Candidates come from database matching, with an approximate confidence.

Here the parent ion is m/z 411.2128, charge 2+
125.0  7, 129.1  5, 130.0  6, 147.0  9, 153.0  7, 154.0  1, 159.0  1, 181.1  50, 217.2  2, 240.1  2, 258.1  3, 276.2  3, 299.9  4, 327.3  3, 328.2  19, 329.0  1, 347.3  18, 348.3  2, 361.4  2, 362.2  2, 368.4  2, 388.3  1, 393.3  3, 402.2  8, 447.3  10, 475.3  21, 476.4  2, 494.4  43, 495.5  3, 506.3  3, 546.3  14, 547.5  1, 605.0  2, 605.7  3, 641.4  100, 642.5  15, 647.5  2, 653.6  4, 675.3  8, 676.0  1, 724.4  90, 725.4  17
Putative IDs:
#1 AKQM(ox)AEK (prob. 0.70)
Measured neutral mass: 820.411 Da
Assignments: 129.1 y1-H2O; 147.0 y1; 258.1 y2-H2O; 276.2 y2; 328.2 b3; 347.3 y3; 402.2 precursor-H2O^2+; 447.3 a4; 475.3 b4; 494.4 y4; 495.5 y4 isotope; 546.3 b5; 547.5 b5 isotope; 675.3 b6

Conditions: The biological material was derived from Homo sapiens. Conditions of this sample: strain: PC-3; material: cells; health: lung adenocarcinoma. Protease used: trypsin. The measurements used LTQ Orbitrap as the mass spectrometer and CID for fragmentation. MS2 resolution: low (0.5 m/z tolerance).